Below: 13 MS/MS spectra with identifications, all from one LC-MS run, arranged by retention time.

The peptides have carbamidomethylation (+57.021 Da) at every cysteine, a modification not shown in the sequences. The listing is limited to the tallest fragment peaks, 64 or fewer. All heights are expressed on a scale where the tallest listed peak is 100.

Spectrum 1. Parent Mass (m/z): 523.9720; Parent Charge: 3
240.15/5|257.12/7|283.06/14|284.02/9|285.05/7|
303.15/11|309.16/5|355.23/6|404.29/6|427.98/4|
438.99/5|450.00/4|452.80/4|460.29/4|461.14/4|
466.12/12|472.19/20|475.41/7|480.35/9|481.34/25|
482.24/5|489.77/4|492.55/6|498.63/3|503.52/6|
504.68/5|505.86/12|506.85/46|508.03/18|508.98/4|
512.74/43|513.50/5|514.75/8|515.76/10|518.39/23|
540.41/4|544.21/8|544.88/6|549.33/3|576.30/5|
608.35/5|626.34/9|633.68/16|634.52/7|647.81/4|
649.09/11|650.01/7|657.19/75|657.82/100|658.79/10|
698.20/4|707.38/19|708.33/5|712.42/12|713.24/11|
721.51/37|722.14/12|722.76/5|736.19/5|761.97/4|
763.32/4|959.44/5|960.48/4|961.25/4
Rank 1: KKPEKPVNPLYEK [99%]
Ion assignments: 657.82 = y11^2; 721.51 = y12^2; 481.34 = y12^3; 518.39 = prec-18^3; 466.12 = b4-17; 712.42 = b12^2 or y12-18^2; 480.35 = y8^2; 544.21 = y9^2; 257.12 = b2; 404.29 = b7^2; 240.15 = b2-17; 959.44 = y8; 763.32 = y6; 960.48 = y8+i

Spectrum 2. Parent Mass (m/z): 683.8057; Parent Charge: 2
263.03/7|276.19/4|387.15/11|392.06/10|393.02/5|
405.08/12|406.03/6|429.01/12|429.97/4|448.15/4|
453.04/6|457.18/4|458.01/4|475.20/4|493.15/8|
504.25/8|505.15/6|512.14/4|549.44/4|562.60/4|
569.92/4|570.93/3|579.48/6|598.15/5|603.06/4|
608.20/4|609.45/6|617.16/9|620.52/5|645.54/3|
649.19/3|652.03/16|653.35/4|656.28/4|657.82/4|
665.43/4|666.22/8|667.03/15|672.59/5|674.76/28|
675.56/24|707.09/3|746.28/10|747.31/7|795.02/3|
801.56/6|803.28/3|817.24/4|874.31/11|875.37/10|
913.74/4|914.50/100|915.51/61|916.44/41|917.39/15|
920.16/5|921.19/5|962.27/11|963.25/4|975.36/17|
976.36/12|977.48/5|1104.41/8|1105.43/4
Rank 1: M(ox)DETGAELVEEK [99%]
Ion assignments: 674.76 = prec-18^2; 975.36 = y9; 405.08 = y3; 976.36 = y9+i; 387.15 = y3-18; 874.31 = y8; 962.27 = b9; 392.06 = b3; 746.28 = y6; 617.16 = y5; 493.15 = b4; 1104.41 = y10; 504.25 = y4; 263.03 = b2; 963.25 = b9+i; 1105.43 = y10+i; 276.19 = y2; 603.06 = b6-18; 817.24 = y7

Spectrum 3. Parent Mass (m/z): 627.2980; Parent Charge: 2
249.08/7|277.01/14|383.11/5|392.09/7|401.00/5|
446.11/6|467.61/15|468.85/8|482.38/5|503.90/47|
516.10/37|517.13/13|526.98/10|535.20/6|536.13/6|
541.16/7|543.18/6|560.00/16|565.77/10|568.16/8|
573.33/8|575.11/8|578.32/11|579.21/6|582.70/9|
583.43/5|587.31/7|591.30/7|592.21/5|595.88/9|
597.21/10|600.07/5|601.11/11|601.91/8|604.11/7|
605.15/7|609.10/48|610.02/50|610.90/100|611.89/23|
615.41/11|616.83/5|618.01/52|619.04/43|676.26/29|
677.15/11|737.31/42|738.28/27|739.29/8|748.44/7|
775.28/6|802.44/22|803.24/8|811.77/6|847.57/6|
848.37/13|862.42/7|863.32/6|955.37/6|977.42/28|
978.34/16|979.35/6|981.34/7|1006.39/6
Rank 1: FEDSVTEAVEK [99%]
Ion assignments: 618.01 = prec-18^2; 676.26 = y6; 977.42 = y9; 277.01 = b2; 677.15 = y6+i; 578.32 = b5; 575.11 = y5; 249.08 = a2; 392.09 = b3; 862.42 = y8; 775.28 = y7; 446.11 = y4

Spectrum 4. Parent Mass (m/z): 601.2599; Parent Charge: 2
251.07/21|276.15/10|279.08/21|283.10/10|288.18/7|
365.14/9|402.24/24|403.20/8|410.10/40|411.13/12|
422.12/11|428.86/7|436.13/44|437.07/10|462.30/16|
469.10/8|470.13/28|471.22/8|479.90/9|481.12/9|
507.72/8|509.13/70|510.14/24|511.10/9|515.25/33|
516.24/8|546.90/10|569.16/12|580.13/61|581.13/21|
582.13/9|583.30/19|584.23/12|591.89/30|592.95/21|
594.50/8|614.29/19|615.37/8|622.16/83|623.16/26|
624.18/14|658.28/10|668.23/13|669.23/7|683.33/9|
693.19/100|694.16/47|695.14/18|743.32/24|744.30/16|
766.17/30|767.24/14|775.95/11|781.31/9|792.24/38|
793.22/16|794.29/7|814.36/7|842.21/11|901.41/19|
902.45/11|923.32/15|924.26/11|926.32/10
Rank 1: DYMVAWCTR [99%]
Ion assignments: 693.19 = y5; 622.16 = y4; 509.13 = b4; 580.13 = b5; 694.16 = y5+i; 436.13 = y3; 410.10 = b3; 792.24 = y6; 591.89 = prec-18^2; 766.17 = b6; 623.16 = y4+i; 510.14 = b4+i; 251.07 = a2; 581.13 = b5+i; 279.08 = b2; 793.22 = y6+i; 462.30 = y7^2; 923.32 = y7; 767.24 = b6+i; 411.13 = b3+i; 924.26 = y7+i; 926.32 = b7; 276.15 = y2; 437.07 = y3+i

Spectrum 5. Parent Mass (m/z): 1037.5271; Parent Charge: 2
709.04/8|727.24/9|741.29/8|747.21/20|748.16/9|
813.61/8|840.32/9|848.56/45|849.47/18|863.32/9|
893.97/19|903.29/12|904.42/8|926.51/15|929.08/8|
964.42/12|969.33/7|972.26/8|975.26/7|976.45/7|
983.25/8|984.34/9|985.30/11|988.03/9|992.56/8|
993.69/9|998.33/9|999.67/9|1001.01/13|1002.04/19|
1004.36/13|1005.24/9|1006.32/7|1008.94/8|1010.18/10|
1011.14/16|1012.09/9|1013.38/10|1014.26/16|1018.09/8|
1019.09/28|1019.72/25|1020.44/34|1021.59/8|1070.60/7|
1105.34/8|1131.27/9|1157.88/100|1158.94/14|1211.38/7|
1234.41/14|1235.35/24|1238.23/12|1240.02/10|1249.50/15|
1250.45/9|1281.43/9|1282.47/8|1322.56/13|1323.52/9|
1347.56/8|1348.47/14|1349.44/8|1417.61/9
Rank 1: ILAEDGGAIETTGVGELCIR [90%]
Ion assignments: 747.21 = y6; 1234.41 = y11; 1004.36 = y9; 903.29 = y8; 1005.24 = y9+i; 840.32 = b9; 748.16 = y6+i; 727.24 = b8; 904.42 = y8+i; 1105.34 = y10; 1347.56 = y12; 709.04 = b8-18; 1070.60 = b11; 969.33 = b10

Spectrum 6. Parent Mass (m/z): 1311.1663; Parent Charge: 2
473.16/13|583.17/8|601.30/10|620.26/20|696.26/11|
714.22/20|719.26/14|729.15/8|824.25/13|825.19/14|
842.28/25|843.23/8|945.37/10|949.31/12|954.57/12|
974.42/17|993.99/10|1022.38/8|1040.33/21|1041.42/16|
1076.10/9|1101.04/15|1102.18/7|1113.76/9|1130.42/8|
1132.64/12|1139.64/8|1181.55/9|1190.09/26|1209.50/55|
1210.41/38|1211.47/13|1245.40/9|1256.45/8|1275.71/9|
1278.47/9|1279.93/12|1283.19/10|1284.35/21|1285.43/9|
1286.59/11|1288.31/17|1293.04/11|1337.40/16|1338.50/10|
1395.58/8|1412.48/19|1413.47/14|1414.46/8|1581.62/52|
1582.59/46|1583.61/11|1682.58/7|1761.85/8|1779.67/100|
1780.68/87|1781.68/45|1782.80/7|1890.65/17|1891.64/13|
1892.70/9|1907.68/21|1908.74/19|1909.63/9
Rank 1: IETQEIQPTPFQPYTEVFGIQR [99%]
Ion assignments: 1779.67 = y15; 1780.68 = y15+i; 1209.50 = y10; 1581.62 = y13; 1582.59 = y13+i; 1210.41 = y10+i; 1190.09 = y20^2; 842.28 = b7; 1040.33 = b9; 1907.68 = y16; 1284.35 = b11; 714.22 = b6; 620.26 = y5; 1908.74 = y16+i; 1412.48 = b12; 1041.42 = b9+i; 1337.40 = y11; 1413.47 = b12+i; 825.19 = b7-17; 719.26 = y6; 824.25 = b7-18; 473.16 = y4; 954.57 = y16^2; 949.31 = y8; 696.26 = b6-18; 601.30 = b5; 1338.50 = y11+i; 1285.43 = b11+i; 1395.58 = b12-17; 1256.45 = a11; 843.23 = b7+i; 1022.38 = b9-18; 583.17 = b5-18; 1130.42 = y19-18^2; 1139.64 = y19^2; 1682.58 = y14

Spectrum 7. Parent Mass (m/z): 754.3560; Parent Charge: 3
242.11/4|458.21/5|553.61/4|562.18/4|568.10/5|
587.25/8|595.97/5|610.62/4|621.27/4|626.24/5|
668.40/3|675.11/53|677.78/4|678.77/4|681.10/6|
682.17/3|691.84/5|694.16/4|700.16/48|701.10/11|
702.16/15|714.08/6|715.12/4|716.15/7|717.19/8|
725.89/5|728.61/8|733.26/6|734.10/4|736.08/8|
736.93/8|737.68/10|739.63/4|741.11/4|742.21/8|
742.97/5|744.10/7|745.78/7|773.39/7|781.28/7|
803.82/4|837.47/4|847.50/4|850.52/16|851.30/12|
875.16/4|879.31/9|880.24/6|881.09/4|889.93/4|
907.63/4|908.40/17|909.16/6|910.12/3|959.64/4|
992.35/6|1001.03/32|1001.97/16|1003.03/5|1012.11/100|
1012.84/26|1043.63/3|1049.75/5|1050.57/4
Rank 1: YPWDGTDRDYLYEELLGR [99%]
Ion assignments: 700.16 = y17^3; 1001.03 = y16^2; 908.40 = y15^2; 850.52 = y14^2; 702.16 = b6-18; 879.31 = y7; 587.25 = y5; 716.15 = y6; 773.39 = b12^2; 880.24 = y7+i; 691.84 = b11^2; 458.21 = y4; 562.18 = b4

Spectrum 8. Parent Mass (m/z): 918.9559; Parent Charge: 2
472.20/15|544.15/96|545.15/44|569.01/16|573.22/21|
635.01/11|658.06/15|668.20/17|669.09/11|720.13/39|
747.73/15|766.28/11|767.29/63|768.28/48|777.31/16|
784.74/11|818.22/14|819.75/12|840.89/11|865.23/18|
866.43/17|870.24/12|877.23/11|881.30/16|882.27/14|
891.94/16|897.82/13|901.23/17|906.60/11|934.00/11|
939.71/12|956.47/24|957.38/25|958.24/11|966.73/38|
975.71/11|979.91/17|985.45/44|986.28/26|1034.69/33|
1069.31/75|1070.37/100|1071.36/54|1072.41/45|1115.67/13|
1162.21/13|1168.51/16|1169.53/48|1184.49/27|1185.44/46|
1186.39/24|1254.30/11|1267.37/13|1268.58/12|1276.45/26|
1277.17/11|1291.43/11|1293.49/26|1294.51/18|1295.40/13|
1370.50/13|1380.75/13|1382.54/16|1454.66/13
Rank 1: TMAYSVIDGELISFYK [90%]
Ion assignments: 544.15 = y4; 767.29 = y13^2; 545.15 = y4+i; 1184.49 = y10; 1293.49 = b12; 956.47 = y8; 1294.51 = b12+i; 881.30 = b8; 1370.50 = y12; 766.28 = b7

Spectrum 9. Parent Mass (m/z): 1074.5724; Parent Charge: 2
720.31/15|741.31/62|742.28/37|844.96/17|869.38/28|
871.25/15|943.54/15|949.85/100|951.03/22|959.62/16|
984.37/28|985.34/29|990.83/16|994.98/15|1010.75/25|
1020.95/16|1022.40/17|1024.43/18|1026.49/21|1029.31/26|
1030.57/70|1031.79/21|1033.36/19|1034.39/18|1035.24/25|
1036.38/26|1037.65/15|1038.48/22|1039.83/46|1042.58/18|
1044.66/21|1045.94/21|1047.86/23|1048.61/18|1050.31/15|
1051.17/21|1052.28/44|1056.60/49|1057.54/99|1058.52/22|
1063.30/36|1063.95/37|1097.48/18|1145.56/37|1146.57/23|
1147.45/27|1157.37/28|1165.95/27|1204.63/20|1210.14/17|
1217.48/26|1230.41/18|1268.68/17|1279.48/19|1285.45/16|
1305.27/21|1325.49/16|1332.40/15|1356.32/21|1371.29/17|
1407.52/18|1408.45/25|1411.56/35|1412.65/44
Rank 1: SYPIYIGSGLLDQPDLLQR [90%]
Ion assignments: 949.85 = y17^2; 741.31 = y6; 742.28 = y6+i; 1411.56 = y13; 869.38 = y7; 984.37 = y8; 1033.36 = b10-18; 1279.48 = b12; 1097.48 = y9; 1407.52 = b13

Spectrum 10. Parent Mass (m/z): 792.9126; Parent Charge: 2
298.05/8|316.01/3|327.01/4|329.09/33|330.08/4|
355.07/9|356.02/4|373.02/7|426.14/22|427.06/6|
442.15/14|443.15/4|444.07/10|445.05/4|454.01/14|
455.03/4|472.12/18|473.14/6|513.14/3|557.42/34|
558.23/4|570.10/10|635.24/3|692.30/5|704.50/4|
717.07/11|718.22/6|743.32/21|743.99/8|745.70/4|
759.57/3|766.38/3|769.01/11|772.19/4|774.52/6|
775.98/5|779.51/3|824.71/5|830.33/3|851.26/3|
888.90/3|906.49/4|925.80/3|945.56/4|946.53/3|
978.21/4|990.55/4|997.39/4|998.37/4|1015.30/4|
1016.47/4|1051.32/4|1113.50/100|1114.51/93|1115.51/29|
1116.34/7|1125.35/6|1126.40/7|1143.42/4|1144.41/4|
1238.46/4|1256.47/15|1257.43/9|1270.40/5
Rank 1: EWGVPADLFGALPGR [99%]
Ion assignments: 1113.50 = y11; 557.42 = y11^2; 329.09 = y3; 472.12 = b4; 1256.47 = b12; 454.01 = b4-18; 442.15 = y4; 444.07 = a4; 570.10 = y6; 355.07 = b3-18; 1257.43 = b12+i; 298.05 = b2-18; 373.02 = b3; 1125.35 = b11-18; 1143.42 = b11; 1016.47 = y10; 443.15 = y4+i; 1238.46 = b12-18; 1015.30 = b9; 997.39 = b9-18; 635.24 = y13^2; 830.33 = y8; 316.01 = b2; 513.14 = y5

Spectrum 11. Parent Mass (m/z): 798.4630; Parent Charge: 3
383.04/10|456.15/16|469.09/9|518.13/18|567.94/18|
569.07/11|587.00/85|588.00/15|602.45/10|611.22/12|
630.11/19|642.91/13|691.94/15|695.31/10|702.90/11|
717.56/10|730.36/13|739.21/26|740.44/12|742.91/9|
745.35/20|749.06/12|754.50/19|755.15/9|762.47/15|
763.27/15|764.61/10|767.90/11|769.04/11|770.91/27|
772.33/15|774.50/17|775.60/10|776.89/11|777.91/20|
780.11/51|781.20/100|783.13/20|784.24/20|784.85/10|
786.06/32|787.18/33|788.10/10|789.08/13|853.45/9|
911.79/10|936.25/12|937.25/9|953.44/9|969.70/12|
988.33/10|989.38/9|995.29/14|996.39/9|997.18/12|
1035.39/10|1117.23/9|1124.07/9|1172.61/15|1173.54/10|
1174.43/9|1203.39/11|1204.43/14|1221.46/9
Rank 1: VPPTDVVEVVVSPPYVFLPLVK [90%]
Ion assignments: 781.20 = b15-18^2; 587.00 = y10^2; 567.94 = b11^2; 456.15 = y4; 1172.61 = y10; 969.70 = b18^2; 1173.54 = y10+i; 1124.07 = b21^2

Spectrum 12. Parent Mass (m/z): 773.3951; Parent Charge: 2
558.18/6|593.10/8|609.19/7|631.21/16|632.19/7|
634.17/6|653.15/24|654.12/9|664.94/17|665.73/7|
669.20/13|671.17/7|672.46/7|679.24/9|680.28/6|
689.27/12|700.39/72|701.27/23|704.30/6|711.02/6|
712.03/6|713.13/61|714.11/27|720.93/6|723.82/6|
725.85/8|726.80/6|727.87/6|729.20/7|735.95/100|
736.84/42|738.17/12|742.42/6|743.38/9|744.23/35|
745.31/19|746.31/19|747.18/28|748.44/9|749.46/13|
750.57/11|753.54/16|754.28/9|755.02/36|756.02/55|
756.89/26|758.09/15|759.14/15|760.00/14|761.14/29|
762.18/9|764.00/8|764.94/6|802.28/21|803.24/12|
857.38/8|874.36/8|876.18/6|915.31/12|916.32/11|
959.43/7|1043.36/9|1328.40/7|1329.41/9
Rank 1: LSDLEMLLQDAVAAG [90%]
Ion assignments: 744.23 = y8; 802.28 = b7; 745.31 = y8+i; 631.21 = y7; 915.31 = b8; 803.24 = b7+i; 689.27 = b6; 1043.36 = b9; 857.38 = y9; 632.19 = y7+i; 671.17 = b6-18; 558.18 = b5

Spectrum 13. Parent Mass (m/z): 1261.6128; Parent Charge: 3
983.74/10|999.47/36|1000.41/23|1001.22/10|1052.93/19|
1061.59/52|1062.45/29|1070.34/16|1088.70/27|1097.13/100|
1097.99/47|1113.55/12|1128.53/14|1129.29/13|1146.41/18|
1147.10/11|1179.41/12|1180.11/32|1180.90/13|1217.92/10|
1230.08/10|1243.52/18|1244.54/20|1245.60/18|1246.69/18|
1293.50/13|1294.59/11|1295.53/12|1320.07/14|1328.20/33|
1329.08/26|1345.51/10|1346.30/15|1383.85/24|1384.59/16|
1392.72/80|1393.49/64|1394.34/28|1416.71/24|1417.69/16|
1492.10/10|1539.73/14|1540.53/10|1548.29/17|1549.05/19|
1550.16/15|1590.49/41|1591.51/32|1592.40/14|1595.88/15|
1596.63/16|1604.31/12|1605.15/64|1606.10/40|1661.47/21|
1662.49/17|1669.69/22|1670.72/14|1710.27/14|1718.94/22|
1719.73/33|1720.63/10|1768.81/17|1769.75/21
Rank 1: DLPNGGLANVAATVMNLHGFEAPSDYEPTLIEVVDN [90%]
Ion assignments: 1097.13 = b22^2; 1392.72 = b27^2; 1605.15 = b31^2; 1061.59 = b21^2; 1590.49 = y14; 999.47 = y9; 1328.20 = b26^2; 1591.51 = y14+i; 1180.11 = y21^2; 1416.71 = y26^2; 1000.41 = y9+i; 1718.94 = b33^2; 1661.47 = y15; 1246.69 = b25^2; 1662.49 = y15+i; 1548.29 = b30^2; 1128.53 = y10; 1293.50 = b14; 1294.59 = b14+i; 1345.51 = y24^2

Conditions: The peptides come from proteins digested with trypsin. The method of fragmentation was CID. Fragment masses are of low resolution, good to about 0.5 m/z.